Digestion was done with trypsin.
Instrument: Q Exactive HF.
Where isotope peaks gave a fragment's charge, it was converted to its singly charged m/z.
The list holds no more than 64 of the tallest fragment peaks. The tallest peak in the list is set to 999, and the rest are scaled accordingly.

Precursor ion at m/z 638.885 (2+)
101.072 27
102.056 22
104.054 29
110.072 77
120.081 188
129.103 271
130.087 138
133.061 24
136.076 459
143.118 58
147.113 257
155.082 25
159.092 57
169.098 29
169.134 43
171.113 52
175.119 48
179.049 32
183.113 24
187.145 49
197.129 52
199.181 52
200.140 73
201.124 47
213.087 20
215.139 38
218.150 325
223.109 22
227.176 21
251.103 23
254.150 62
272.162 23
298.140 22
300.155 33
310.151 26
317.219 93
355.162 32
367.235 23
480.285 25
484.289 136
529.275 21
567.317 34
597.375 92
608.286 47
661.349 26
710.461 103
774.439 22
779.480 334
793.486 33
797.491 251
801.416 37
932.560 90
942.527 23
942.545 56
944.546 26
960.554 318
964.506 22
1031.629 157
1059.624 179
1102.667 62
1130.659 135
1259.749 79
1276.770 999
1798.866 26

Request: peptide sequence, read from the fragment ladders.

The precursor m/z of 638.885 at charge 2+ translates to a neutral mass of 1275.755 Da.

Series: y; read from: C-terminus; start: water plus a proton (19.018):
y1 147.113: +128.095 = K
y2 218.150: +71.037 = A
y3 317.219: +99.069 = V
y4 480.285: +163.066 = Y
y5 567.317: +87.032 = S
y7 793.486: +226.169 = perhaps L/I + L/I
Step from the last y ion to MH+: 483.28 = residues left unassigned

For the b series, read from the N-terminus and start from a proton (1.007):
b(n) 484.289: +483.282 = residues left unassigned
b(n) 597.375: +113.086 = L/I
b(n) 710.461: +113.086 = L/I
b(n) 797.491: +87.030 = S
b(n) 960.554: +163.063 = Y
b(n) 1059.624: +99.070 = V
b(n) 1130.659: +71.035 = A
Final b -> MH+ less water: 128.09 = K

Together the steps give [483.282 Da]LLSYVAK, with each open stretch written as its mass. Read L as L or I.

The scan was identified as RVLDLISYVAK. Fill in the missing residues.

- RVLD: calculated 483.281, observed 483.282
The peptide's calculated mass is 1275.755 Da.

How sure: very strong
Annotated peaks: 129.103 (y1-H2O), 130.087 (y1-NH3), 136.076 (imm(Y)), 143.118 (internal VA-CO), 147.113 (y1), 171.113 (internal VA), 199.181 (internal LI-CO), 200.140 (y2-H2O), 201.124 (y2-NH3), 218.150 (y2), 223.109 (internal SY-CO), 227.176 (internal LI), 251.103 (internal SY), 317.219 (y3), 480.285 (y4), 484.289 (b4), 567.317 (y5), 597.375 (b5), 710.461 (b6), 779.480 (b7-H2O), 793.486 (y7), 797.491 (b7), 932.560 (a8), 942.545 (b8-H2O), 960.554 (b8), 1031.629 (a9), 1059.624 (b9), 1102.667 (a10), 1130.659 (b10), 1276.770 (precursor)